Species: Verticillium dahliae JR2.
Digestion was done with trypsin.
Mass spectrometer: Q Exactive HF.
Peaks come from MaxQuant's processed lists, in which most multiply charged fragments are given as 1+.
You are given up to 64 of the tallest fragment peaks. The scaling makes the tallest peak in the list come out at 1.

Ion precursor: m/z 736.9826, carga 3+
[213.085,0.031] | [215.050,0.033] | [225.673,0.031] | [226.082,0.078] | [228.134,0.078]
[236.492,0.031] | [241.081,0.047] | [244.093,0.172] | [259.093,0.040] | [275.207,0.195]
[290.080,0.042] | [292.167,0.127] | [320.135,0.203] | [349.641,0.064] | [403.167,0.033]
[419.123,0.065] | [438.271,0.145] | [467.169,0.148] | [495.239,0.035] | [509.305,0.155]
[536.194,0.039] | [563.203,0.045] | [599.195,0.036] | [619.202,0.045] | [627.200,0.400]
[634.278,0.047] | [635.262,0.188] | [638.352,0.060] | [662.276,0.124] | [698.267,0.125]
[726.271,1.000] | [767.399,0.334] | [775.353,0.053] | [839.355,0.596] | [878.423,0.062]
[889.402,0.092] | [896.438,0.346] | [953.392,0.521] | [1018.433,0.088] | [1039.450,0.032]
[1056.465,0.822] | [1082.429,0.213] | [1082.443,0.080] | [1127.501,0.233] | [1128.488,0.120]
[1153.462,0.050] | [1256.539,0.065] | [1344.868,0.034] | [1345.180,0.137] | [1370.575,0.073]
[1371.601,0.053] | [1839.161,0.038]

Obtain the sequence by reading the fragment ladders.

Taking the precursor at m/z 736.9826 with its charge of 3+, we get a neutral mass of 2207.926 Da.

y fragments, read from the C-terminus, starting with one water and one proton (19.018):
y2 275.207: +256.189 = a gap consistent with K + K
y3 438.271: +163.064 = Y
y4 509.305: +71.034 = A
y5 638.352: +129.047 = E
y6 767.399: +129.047 = E
y7 896.438: +129.039 = E
y8 1056.465: +160.027 = C(+57.02)
y9 1127.501: +71.036 = A
y10 1256.539: +129.038 = E
y11 1370.575: +114.036 = N
What remains between the final y ion and the whole peptide (MH+)? 838.36 = a stretch that the mass alone does not identify

b ions: N-terminus first, starting mass one proton (1.007):
b? 320.135: +319.128 = a stretch that the mass alone does not identify
b? 467.169: +147.034 = M(+15.99)
b? 627.200: +160.031 = C(+57.02)
b? 726.271: +99.071 = V
b? 839.355: +113.084 = L/I
b? 953.392: +114.037 = N
b? 1082.443: +129.051 = E
b? 1153.462: +71.019 = A

Result: {319.128}M[+15.9949]C[+57.0215]VLNEAC[+57.0215]EEEAY{256.189}, incomplete where a mass is shown. Any L could be I.

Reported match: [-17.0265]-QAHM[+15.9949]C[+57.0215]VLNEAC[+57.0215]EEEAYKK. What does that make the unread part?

319.128 Da is [-17.0265]-QAH, whose residues add up to 319.128.
256.189 Da is KK, whose residues add up to 256.190.
Calculated mass 2207.929 Da; observed 2207.926 Da.

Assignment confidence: 0.99
Marked peaks: int NE-H2O 226.082, int LN 228.134, int EE-H2O 241.081, int NE 244.093, int EE 259.093, y2 275.207, int C[+57.0215]E 290.080, int YK 292.167, b3 320.135, int C[+57.0215]EE 419.123, y3 438.271, b4 467.169, y4 509.305, b5-CH4SO 563.203, b5 627.200, y5 638.352, b6 726.271, y6 767.399, b7-CH4SO 775.353, b7 839.355, y7-H2O 878.423, b8-CH4SO 889.402, y7 896.438, b8 953.392, b9-CH4SO 1018.433, y8-NH3 1039.450, y8 1056.465, b9 1082.443, y9 1127.501, b10 1153.462, y10 1256.539, y11 1370.575